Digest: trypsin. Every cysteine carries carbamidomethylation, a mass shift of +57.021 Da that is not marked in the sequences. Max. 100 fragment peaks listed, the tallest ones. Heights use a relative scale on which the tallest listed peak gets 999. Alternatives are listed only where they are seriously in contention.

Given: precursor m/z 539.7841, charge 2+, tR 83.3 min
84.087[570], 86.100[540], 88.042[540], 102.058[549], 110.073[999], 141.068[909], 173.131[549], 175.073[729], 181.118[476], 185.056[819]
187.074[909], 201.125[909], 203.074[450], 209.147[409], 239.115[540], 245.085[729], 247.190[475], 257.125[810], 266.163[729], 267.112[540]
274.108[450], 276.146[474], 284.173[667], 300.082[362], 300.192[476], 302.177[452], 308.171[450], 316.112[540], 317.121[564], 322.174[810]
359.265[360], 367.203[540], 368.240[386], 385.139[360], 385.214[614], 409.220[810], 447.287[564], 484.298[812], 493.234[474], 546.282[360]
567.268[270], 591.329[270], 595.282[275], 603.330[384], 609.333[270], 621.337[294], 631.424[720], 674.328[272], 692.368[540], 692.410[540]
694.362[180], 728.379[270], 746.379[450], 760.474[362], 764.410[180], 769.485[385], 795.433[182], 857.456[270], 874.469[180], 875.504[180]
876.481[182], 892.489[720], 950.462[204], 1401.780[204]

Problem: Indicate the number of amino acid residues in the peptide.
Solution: Length: 10 residues.

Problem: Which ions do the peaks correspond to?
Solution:
* 284.173 = y2
* 385.214 = y3
* 621.337 = y5
* 892.489 = y8
* 187.074 = b2
* 274.108 = b3
* 595.282 = b6
* 694.362 = b7
* 266.163 = y2-H2O
* 367.203 = y3-H2O
* 603.330 = y5-H2O
* 302.177 = y5-H2O²⁺
* 308.171 = int. AHV
* 409.220 = int. SLAH
* 110.073 = Imm-H

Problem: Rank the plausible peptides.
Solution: GESLAHVTHK (firm)

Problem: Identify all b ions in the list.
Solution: b2, b3, b6 and b7.

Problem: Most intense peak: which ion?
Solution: Peak m/z 110.073 -> Imm-H: the immonium ion of histidine.

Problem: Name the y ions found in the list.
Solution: y2, y3, y5 and y8.